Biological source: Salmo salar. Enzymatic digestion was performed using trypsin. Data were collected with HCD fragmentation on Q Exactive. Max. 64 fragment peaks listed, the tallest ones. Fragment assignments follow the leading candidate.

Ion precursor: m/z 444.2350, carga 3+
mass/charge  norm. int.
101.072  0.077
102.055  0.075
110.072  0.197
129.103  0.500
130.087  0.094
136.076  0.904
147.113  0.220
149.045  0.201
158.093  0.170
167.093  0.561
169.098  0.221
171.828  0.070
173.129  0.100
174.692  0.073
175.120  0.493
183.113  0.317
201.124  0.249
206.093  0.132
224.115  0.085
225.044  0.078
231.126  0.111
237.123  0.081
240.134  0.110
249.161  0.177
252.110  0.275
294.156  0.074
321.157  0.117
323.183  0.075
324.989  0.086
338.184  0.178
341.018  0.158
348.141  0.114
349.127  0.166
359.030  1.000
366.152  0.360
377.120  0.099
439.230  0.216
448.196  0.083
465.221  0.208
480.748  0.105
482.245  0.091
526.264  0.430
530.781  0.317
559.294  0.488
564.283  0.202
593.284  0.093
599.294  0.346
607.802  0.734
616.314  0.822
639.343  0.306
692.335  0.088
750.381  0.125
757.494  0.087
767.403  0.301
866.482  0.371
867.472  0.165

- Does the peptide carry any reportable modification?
  Modified: yes (carbamidomethylation on H4).

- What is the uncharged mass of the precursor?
  1329.683 Da, found by subtracting 1.00728 from the m/z and multiplying the difference by 3.

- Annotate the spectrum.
  101.072 (imm Q) | 110.072 (imm H) | 136.076 (imm Y) | 158.093 (y1-NH3) | 173.129 (internal LS-CO) | 175.120 (y1) | 183.113 (internal LS-H2O) | 201.124 (internal LS) | 224.115 (internal GH(cam)-CO) | 252.110 (internal GH(cam)) | 294.156 (internal H(cam)V) | 321.157 (y2-NH3) | 338.184 (y2) | 366.152 (internal NGH(cam)) | 439.230 (y3) | 448.196 (b4-NH3) | 465.221 (b4) | 526.264 (y4) | 530.781 (y8^2) | 559.294 (y9^2) | 564.283 (b5) | 607.802 (y10-NH3^2) | 616.314 (y10^2) | 639.343 (y5) | 750.381 (y6-NH3) | 767.403 (y6) | 866.482 (y7)

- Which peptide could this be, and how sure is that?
  VNGH(cam)VQLSTYR
Match probability: 0.90
Also possible: none close

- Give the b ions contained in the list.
  b4 and b5.

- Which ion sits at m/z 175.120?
  m/z 175.120 is y1: the last residue (R), charge 1+.